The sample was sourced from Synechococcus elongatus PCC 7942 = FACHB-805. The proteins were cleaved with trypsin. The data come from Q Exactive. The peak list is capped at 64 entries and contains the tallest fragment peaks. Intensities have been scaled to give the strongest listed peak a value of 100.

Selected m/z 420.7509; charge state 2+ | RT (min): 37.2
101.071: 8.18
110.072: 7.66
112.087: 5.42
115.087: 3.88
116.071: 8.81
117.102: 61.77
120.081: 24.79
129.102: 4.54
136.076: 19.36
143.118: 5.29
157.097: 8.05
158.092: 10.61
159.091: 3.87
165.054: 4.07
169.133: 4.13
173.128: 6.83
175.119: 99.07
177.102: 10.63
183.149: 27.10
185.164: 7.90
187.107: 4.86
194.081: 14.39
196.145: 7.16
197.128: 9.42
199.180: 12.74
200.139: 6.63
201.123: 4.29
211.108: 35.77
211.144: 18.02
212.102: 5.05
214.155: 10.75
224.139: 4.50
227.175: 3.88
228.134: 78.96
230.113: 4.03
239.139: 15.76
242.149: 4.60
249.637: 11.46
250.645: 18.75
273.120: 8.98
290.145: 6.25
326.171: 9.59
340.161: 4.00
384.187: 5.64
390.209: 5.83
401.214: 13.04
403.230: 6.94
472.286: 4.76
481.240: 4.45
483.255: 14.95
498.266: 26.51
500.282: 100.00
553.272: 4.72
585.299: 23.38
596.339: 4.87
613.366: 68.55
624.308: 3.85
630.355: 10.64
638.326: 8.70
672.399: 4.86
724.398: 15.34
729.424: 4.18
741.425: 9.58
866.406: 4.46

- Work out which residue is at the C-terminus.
  Arginine, i.e. R.

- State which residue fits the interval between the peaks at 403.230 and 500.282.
  Measured gap 97.052 versus residue mass 97.053: a match to proline (P).

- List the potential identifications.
  VQLPIDR
Probability correct: 0.99

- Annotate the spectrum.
  101.071 = Q immonium | 112.087 = R-NH3 immonium | 158.092 = y1-NH3 | 175.119 = y1 | 183.149 = int. LP-CO | 200.139 = a2 | 211.108 = b2-NH3 | 211.144 = int. LP | 214.155 = int. QL-CO | 228.134 = b2 | 242.149 = int. QL | 250.645 = y4++ | 273.120 = y2-NH3 | 290.145 = y2 | 326.171 = int. PID | 403.230 = y3 | 483.255 = y4-NH3 | 500.282 = y4 | 596.339 = y5-NH3 | 613.366 = y5 | 724.398 = y6-NH3 | 741.425 = y6

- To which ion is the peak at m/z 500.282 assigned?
  Peak at m/z 500.282, assigned y4: the last 4 residues (PIDR), charge 1+.

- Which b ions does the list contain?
  b2.

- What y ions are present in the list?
  y1, y2, y3, y4, y5 and y6.

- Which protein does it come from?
  RNA-binding region RNP-1 (Synpcc7942_0679, Q31QF8), residues 30 to 36; number of other genes with the same peptide: 1.